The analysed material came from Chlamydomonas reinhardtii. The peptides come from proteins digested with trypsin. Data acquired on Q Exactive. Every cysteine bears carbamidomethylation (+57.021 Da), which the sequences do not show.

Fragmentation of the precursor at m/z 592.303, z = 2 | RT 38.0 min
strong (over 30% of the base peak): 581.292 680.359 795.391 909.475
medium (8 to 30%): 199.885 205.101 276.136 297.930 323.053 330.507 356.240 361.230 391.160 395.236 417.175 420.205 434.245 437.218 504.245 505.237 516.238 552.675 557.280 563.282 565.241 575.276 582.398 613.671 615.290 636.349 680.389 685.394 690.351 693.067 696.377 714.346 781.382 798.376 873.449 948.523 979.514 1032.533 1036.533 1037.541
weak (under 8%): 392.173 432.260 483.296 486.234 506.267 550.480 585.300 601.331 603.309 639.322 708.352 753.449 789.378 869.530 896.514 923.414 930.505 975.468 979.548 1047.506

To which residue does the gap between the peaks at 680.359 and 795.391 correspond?
Here the gap is 115.032, a match for aspartate (D) with its residue mass of 115.027.

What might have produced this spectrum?
FGALDVGEFTK, probability 0.99

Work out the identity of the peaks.
395.236 -> y3 | 581.292 -> y5 | 680.359 -> y6 | 795.391 -> y7 | 979.514 -> y9 | 1036.533 -> y10 | 205.101 -> b2 | 276.136 -> b3 | 504.245 -> b5 | 603.309 -> b6 | 789.378 -> b8 | 506.267 -> y4-H2O | 563.282 -> y5-H2O | 486.234 -> b5-H2O | 585.300 -> b6-H2O | 1037.541 -> y10 isotope

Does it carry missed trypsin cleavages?
The peptide contains none.

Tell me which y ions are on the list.
y3, y5, y6, y7, y9 and y10.

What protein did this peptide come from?
Thioredoxin domain-containing protein (CHLRE_10g426400v5, A0A2K3D9J2), residues 195 to 205.